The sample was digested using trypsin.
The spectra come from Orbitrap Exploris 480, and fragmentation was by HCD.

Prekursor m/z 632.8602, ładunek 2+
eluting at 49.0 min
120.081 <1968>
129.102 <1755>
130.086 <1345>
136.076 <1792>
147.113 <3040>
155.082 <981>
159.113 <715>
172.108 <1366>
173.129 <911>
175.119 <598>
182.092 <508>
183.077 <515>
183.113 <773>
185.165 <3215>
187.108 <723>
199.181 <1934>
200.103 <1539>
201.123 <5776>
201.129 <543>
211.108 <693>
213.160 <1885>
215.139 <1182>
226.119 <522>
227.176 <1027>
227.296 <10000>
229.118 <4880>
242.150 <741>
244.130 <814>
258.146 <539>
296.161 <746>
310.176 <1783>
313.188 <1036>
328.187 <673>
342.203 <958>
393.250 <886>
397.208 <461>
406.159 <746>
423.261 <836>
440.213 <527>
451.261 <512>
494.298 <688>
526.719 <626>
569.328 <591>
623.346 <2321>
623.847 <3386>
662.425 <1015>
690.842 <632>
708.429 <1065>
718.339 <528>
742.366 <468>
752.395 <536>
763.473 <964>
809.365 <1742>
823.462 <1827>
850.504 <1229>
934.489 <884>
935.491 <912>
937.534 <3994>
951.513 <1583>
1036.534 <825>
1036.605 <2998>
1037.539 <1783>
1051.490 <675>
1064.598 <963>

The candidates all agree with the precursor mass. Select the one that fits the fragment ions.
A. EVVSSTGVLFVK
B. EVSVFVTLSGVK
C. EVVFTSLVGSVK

Candidate A: EVVSSTGVLFVK.

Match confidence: secure, 99%
Fragment assignments:
147.113	y1 +K
393.250	y3 +FV
662.425	y6 +GVL
763.473	y7 +T
850.504	y8 +S
937.534	y9 +S
1036.605	y10 +V
229.118	b2 +EV
328.187	b3 +V
129.102	y1-H2O
130.086	y1-NH3
211.108	b2-H2O
310.176	b3-H2O
397.208	b4-H2O
201.123	a2
258.146	internal TGV
120.081	imm. F